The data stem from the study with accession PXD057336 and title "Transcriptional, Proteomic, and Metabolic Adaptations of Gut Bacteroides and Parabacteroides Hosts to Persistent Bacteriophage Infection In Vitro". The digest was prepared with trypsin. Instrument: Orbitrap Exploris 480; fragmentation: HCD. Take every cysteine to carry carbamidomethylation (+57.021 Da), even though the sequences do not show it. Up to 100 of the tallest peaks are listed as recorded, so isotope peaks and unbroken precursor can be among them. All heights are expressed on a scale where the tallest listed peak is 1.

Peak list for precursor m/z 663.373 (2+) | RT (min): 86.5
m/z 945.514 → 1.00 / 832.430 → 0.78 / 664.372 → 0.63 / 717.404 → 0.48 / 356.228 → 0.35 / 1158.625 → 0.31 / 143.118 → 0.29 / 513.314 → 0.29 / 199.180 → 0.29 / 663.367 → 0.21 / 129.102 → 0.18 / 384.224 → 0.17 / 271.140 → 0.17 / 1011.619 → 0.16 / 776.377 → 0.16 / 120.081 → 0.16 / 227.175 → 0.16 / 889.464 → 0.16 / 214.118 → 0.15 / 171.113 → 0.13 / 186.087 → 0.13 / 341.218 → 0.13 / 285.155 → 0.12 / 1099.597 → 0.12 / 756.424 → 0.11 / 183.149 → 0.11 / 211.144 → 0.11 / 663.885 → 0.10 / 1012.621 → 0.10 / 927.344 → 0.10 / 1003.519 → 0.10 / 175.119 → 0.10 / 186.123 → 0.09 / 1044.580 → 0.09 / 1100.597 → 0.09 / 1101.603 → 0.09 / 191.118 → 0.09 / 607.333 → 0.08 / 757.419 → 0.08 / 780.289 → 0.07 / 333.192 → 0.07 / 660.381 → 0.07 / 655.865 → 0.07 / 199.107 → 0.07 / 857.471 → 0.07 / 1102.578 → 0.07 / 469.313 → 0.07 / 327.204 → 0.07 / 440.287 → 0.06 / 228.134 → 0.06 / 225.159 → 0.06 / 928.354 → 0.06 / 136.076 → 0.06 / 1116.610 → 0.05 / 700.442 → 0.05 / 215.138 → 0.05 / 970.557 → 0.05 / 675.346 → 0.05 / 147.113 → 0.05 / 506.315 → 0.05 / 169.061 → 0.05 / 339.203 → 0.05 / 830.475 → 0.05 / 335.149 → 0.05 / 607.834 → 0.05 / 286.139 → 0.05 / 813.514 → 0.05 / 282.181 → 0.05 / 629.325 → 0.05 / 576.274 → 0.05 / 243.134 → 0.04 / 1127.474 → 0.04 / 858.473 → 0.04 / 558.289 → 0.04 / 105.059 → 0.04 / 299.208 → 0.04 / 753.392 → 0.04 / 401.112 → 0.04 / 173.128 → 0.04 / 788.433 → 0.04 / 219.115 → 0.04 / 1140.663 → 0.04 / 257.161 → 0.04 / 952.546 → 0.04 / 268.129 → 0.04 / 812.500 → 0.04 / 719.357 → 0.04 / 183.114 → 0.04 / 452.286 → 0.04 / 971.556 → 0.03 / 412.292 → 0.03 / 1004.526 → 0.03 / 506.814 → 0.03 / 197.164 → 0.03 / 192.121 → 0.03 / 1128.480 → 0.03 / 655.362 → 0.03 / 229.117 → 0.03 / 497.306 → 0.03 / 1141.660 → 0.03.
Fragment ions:
175.119	y1
700.442	y6
813.514	y7
1011.619	y9
506.315	y9^2
1140.663	y10
186.087	b2
497.306	y9-H2O^2
169.061	b2-NH3
506.814	y9^2 13C
1012.621	y9 13C
1141.660	y10 13C
Match: GQEPTIDALLIR, 0.90
Elemental formula: C58H100N16O19
Bonds covered: 5 of 11
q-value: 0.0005
Order not shown by the fragments: G1-Q2, P4-T5, D7-I11